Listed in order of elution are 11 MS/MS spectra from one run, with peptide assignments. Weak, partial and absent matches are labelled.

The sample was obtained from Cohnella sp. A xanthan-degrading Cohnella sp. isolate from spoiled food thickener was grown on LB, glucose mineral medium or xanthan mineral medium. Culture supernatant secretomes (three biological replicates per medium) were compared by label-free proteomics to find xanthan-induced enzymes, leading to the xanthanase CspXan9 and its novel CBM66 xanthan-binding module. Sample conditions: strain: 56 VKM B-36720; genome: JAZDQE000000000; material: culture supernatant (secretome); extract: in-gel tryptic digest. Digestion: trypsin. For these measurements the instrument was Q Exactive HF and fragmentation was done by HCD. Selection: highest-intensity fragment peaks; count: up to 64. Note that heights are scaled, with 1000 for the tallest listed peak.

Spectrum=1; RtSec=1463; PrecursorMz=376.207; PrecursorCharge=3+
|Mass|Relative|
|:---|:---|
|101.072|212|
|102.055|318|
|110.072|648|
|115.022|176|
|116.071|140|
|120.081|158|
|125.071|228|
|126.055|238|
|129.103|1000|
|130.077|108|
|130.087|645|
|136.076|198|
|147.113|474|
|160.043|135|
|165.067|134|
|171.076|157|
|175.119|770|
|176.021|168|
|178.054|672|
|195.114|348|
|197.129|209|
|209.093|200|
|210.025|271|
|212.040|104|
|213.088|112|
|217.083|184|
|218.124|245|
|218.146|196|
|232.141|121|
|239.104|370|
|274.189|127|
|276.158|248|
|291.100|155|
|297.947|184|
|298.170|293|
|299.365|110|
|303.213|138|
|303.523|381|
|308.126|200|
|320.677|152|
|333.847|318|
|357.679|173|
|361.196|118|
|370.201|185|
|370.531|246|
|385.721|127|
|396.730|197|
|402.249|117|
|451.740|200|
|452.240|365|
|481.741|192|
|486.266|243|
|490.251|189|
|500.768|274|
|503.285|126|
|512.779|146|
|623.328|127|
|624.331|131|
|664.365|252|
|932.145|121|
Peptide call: TDRLHQLDK picked at isotope +1
Match confidence: 98%
Explained intensity: 33%
Bond coverage: 5 of 8
Precursor neutral mass: 1125.599 Da (M+1 peak)
Ion assignments: 101.072 (Imm-Q), 110.072 (Imm-H), 129.103 (y1-H2O), 130.087 (y1-NH3), 147.113 (y1), 217.083 (b2), 320.677 (y5²⁺), 370.201 (precursor-NH3³⁺), 370.531 (precursor-NH3³⁺+i), 481.741 (b8-NH3²⁺), 486.266 (b4), 490.251 (b8²⁺), 503.285 (y4), 512.779 (y8²⁺), 623.328 (b5), 624.331 (b5+i)

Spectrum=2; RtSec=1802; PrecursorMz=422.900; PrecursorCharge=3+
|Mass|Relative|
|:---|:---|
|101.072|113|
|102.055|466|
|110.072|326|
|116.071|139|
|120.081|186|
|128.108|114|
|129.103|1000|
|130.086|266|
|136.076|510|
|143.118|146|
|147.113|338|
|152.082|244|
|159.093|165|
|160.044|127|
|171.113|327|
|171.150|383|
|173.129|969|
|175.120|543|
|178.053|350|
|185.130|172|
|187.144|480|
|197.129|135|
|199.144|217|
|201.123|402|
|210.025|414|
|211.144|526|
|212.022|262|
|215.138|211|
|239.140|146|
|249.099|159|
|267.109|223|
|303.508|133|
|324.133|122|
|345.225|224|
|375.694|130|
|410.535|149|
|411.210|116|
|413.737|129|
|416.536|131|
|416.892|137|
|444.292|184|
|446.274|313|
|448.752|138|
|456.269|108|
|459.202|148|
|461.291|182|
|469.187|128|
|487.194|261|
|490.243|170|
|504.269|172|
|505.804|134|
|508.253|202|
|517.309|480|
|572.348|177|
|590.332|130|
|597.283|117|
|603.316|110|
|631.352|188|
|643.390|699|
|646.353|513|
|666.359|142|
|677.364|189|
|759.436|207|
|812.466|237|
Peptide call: [+42.0106]-AKEHLEATGLR
Match confidence: 75%
Precursor neutral mass: 1265.678 Da
Ion assignments: 102.055 (Imm-E), 110.072 (Imm-H), 175.120 (y1), 345.225 (y3), 375.694 (b6²⁺), 411.210 (b7²⁺), 416.892 (precursor-H2O³⁺), 446.274 (y4), 448.752 (y8²⁺), 490.243 (b9²⁺), 504.269 (y9-H2O²⁺), 508.253 (b4), 517.309 (y5), 646.353 (y6), 759.436 (y7)

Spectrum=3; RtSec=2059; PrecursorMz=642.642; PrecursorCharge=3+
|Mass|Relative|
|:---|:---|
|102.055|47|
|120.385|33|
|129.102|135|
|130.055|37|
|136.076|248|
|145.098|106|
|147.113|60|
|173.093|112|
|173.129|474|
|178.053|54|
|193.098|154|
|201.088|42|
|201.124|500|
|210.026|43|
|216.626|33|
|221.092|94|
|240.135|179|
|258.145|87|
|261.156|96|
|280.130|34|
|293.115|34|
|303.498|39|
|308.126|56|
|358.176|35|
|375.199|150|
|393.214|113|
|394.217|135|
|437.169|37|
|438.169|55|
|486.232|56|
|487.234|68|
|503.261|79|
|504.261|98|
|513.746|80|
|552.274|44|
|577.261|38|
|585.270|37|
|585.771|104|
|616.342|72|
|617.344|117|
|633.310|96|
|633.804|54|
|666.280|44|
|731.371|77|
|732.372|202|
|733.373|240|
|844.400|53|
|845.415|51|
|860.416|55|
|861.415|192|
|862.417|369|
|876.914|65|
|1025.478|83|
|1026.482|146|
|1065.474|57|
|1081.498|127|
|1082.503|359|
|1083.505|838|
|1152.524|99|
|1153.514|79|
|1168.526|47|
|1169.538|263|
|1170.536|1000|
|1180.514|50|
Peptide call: TAEDQYIGKVNNTEEGR picked at isotope +2
Match confidence: 20%
Other possibilities: TAEDQ[+0.9840]YIGKVNNTEEGR picked at isotope +1 10%; DEKWRNAIEGYMGNNK picked at isotope +1 5%
Precursor neutral mass: 1924.904 Da (M+2 peak)
Ion assignments (best match): 102.055 (Imm-E), 136.076 (Imm-Y), 145.098 (a2), 173.093 (b2), 552.274 (y10²⁺)

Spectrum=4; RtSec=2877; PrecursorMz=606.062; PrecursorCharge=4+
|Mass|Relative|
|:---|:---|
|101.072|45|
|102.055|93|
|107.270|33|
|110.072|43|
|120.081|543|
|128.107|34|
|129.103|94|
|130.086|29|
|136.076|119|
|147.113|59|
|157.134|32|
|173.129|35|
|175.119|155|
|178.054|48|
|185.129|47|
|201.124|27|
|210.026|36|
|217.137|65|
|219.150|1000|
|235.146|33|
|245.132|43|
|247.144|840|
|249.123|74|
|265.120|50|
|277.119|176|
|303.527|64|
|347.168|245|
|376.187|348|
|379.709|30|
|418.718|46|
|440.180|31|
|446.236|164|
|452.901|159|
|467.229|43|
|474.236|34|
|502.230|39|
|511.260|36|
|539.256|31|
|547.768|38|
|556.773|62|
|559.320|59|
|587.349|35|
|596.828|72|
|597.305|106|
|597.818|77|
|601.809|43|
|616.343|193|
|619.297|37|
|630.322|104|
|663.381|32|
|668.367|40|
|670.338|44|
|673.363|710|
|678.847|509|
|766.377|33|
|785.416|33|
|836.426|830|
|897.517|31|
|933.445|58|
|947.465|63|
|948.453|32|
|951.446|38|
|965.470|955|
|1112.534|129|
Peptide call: QIHEAGLDSLPGGGAEILDDRTR picked at isotope +1
Match confidence: 85%
Explained intensity: 23%
Bond coverage: 7 of 22
Precursor neutral mass: 2420.219 Da (M+1 peak)
Ion assignments: 101.072 (a1), 102.055 (Imm-E), 110.072 (Imm-H), 175.119 (y1), 452.901 (y13³⁺), 467.229 (b9-H2O²⁺), 511.260 (y20⁴⁺), 601.809 (y11²⁺), 630.322 (y12²⁺), 670.338 (y13-NH3²⁺), 678.847 (y13²⁺), 836.426 (y16²⁺), 933.445 (b9-H2O), 951.446 (b9)

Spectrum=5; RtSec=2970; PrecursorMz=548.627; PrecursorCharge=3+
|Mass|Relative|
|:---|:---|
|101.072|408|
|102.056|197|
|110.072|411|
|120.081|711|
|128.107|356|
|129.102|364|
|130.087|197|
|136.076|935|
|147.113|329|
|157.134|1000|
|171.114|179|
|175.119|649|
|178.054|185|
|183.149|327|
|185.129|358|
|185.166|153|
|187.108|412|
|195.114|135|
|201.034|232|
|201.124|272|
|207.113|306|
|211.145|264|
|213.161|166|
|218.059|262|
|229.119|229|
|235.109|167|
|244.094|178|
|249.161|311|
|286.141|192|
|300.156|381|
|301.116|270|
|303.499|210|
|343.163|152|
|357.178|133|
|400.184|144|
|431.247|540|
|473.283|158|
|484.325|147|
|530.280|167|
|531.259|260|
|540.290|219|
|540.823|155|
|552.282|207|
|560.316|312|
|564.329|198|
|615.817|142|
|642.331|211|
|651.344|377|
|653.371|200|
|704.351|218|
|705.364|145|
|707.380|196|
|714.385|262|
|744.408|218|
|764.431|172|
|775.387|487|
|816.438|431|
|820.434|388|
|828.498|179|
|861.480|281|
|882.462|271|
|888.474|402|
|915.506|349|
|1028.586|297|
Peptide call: ALDLGADVIATGHYAR picked at isotope +1
Match confidence: 90%
Explained intensity: 30%
Bond coverage: 7 of 15
Precursor neutral mass: 1642.859 Da (M+1 peak)
Ion assignments: 110.072 (Imm-H), 136.076 (Imm-Y), 157.134 (a2), 175.119 (y1), 185.129 (b2), 244.094 (int(GAD)), 286.141 (int(DLG)), 300.156 (b3), 343.163 (int(GADV)), 357.178 (int(DLGA)), 615.817 (y12²⁺), 704.351 (y6), 775.387 (y7), 888.474 (y8)

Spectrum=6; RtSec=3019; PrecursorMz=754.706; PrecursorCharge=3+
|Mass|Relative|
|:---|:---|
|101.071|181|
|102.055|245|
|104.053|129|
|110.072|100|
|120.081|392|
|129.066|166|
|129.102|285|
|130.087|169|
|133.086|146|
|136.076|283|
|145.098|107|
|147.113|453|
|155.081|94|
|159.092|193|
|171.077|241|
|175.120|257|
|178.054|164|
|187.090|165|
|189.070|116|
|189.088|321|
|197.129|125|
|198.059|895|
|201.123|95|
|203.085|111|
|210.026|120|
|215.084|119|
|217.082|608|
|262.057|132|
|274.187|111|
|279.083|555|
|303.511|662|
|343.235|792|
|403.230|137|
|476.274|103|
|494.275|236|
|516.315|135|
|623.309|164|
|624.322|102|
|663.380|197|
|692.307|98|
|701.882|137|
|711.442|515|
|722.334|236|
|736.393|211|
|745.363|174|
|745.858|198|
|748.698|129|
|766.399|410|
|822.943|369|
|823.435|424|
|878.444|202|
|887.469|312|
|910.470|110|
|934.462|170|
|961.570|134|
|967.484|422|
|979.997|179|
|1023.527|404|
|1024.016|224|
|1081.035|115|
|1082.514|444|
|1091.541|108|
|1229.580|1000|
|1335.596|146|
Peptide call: TDSGQEIEAYRWDPGTIPVK
Match confidence: 99%
Explained intensity: 37%
Bond coverage: 10 of 19
Precursor neutral mass: 2261.096 Da
Ion assignments: 101.071 (Imm-Q), 102.055 (Imm-E), 129.102 (y1-H2O), 130.087 (y1-NH3), 136.076 (Imm-Y), 147.113 (y1), 159.092 (Imm-W), 189.088 (a2), 217.082 (b2), 343.235 (y3), 701.882 (y12²⁺), 711.442 (y7), 748.698 (precursor-H2O³⁺), 766.399 (y13²⁺), 822.943 (y14²⁺), 887.469 (y15²⁺), 979.997 (y17²⁺), 1023.527 (y18²⁺), 1081.035 (y19²⁺)

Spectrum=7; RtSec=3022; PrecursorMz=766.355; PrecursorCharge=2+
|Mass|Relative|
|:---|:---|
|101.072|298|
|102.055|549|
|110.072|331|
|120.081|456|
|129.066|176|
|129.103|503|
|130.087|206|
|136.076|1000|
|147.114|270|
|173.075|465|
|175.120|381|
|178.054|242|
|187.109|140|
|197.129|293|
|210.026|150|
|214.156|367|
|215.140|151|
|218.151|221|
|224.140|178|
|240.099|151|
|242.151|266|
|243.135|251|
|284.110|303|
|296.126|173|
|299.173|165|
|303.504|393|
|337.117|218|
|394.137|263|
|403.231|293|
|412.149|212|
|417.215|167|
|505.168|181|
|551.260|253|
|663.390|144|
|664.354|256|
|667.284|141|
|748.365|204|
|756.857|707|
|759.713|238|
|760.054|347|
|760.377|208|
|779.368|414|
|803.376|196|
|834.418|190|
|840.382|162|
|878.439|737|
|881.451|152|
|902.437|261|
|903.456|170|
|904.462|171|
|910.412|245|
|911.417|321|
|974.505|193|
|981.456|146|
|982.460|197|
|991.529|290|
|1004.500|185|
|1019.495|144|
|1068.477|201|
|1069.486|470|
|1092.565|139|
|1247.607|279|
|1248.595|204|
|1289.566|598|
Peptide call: QLGYSAAEEFMQR picked at isotope +2
Match confidence: 65%
Precursor neutral mass: 1530.695 Da (M+2 peak)
Ion assignments: 101.072 (a1), 102.055 (Imm-E), 120.081 (Imm-F), 136.076 (Imm-Y), 175.120 (y1), 214.156 (a2), 224.140 (b2-H2O), 242.151 (b2), 299.173 (b3), 910.412 (y7), 911.417 (y7+i), 981.456 (y8), 982.460 (y8+i), 1068.477 (y9), 1069.486 (y9+i)

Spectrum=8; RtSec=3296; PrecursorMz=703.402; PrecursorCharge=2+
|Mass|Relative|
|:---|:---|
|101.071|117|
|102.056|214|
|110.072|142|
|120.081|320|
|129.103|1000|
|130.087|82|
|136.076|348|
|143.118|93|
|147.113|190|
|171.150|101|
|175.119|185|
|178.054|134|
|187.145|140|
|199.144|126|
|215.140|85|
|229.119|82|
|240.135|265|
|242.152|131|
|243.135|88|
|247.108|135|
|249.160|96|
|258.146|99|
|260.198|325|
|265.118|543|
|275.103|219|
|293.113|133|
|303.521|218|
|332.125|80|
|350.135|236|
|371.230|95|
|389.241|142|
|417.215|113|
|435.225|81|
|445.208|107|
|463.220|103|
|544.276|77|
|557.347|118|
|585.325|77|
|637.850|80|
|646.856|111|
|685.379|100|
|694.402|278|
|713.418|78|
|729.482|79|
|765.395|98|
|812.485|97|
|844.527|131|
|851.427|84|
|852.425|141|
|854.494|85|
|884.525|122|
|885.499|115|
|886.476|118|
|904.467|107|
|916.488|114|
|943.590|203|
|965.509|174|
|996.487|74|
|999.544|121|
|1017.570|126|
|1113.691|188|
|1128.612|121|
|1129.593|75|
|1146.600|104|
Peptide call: EYGLVDKVIEK[+14.0157]V
Match confidence: 80%
Precursor neutral mass: 1404.789 Da
Ion assignments: 102.056 (a1), 136.076 (Imm-Y), 215.140 (int(IE-CO)), 243.135 (int(IE)), 260.198 (y2), 265.118 (a2), 275.103 (b2-H2O), 293.113 (b2), 332.125 (b3-H2O), 350.135 (b3), 371.230 (y3-H2O), 389.241 (y3), 435.225 (a4), 445.208 (b4-H2O), 463.220 (b4), 544.276 (b5-H2O), 557.347 (y10²⁺), 694.402 (precursor-H2O²⁺), 729.482 (y6), 844.527 (y7), 886.476 (b8-H2O), 904.467 (b8), 943.590 (y8), 999.544 (b9-H2O), 1017.570 (b9), 1113.691 (y10), 1128.612 (b10-H2O), 1129.593 (b10-NH3), 1146.600 (b10)

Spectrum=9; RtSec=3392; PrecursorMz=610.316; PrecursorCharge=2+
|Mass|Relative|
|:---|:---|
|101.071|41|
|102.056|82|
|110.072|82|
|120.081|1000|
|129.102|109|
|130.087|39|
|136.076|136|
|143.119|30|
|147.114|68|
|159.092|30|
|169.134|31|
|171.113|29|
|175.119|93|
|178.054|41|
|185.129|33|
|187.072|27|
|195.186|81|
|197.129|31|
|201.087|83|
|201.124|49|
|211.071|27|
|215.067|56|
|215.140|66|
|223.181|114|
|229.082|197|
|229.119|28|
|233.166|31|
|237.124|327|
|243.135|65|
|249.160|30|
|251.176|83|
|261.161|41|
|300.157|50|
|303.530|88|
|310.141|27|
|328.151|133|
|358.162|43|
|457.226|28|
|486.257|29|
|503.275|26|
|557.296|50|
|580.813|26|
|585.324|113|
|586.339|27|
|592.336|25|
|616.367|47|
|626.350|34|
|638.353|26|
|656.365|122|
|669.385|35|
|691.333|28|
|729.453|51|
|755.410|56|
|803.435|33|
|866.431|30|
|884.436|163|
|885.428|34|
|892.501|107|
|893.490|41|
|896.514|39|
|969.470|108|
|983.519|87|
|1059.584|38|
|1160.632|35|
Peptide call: [+42.0106]-DAVAKVEEVFA
Match confidence: 85%
Explained intensity: 48%
Bond coverage: 5 of 10
Precursor neutral mass: 1218.617 Da
Ion assignments: 102.056 (Imm-E), 120.081 (Imm-F), 143.119 (int(AV-CO)), 171.113 (int(AV)), 201.087 (a2), 201.124 (int(VE-CO)), 211.071 (b2-H2O), 229.082 (b2), 229.119 (int(VE)), 237.124 (y2), 300.157 (a3), 310.141 (b3-H2O), 328.151 (b3), 358.162 (int(VEE)), 486.257 (int(KVEE)), 626.350 (b6), 803.435 (y7-H2O), 866.431 (b8-H2O), 884.436 (b8)

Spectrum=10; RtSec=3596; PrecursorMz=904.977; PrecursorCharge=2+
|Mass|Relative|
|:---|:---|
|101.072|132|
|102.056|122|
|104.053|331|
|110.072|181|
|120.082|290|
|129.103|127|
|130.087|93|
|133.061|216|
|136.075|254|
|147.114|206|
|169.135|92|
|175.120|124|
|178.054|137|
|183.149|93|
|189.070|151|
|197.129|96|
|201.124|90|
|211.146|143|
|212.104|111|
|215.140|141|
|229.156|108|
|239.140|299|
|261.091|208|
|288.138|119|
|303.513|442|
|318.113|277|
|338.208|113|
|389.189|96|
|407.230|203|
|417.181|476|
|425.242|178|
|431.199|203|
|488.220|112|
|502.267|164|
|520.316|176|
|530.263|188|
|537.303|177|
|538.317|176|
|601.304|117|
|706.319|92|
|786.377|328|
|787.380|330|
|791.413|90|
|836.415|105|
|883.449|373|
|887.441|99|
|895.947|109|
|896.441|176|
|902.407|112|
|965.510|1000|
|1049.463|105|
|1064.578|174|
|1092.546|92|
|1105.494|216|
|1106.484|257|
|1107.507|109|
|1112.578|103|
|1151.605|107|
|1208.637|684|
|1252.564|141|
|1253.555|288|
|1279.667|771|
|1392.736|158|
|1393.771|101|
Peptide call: VGMEIAGSVPW[+31.9898]IGGYIK
Match confidence: 85%
Explained intensity: 52%
Bond coverage: 9 of 16
Precursor neutral mass: 1807.939 Da
Ion assignments: 102.056 (Imm-E), 104.053 (Imm-M), 129.103 (a2), 130.087 (y1-NH3), 136.075 (Imm-Y), 147.114 (y1), 169.135 (int(VP-CO)), 189.070 (int(GM)), 197.129 (int(VP)), 261.091 (int(ME)), 288.138 (b3), 318.113 (int(GME)), 389.189 (a4), 417.181 (b4), 431.199 (int(GMEI)), 502.267 (a5), 530.263 (b5), 537.303 (y5), 601.304 (b6), 706.319 (int(PW[+31.9898]IGGY)), 895.947 (precursor-H2O²⁺), 896.441 (precursor-NH3²⁺), 965.510 (y8), 1064.578 (y9), 1151.605 (y10), 1208.637 (y11), 1279.667 (y12), 1392.736 (y13)

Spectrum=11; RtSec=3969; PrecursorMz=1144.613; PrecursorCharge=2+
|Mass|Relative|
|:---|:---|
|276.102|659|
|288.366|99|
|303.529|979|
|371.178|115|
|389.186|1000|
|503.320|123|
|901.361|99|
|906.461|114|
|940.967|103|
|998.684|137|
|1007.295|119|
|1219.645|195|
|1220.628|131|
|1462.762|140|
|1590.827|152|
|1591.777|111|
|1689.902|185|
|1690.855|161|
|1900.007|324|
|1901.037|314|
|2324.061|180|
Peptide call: M[+15.9949]QLPIVEELSSE[+14.0157]LQGTATIAK
Match confidence: 30%
Precursor neutral mass: 2287.211 Da
Ion assignments: 276.102 (b2), 371.178 (b3-H2O), 389.186 (b3), 503.320 (y5), 1590.827 (y15), 1689.902 (y16)